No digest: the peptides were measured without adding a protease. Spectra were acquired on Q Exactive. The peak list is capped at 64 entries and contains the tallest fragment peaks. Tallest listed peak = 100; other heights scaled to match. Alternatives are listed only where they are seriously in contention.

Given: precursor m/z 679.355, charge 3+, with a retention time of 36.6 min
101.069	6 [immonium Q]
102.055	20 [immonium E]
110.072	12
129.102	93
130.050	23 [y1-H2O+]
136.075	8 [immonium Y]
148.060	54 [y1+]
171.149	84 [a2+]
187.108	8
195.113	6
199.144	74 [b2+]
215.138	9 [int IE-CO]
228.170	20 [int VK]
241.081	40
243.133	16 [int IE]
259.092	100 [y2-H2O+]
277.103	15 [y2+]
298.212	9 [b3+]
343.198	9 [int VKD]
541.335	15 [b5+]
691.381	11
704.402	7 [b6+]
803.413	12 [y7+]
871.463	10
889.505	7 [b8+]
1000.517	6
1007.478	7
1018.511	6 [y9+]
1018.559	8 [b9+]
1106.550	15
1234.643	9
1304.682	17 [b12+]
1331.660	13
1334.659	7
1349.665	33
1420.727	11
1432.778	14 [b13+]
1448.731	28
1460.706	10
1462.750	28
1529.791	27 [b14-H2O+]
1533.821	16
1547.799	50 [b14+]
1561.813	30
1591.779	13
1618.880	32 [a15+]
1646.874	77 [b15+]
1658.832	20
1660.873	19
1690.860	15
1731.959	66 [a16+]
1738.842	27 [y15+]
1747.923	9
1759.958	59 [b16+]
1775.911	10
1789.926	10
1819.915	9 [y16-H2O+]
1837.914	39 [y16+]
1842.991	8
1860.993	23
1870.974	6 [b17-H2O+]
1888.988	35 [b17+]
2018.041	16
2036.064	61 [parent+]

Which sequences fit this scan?
VVVKDYGKESQAKDVIEE
How sure: 0.99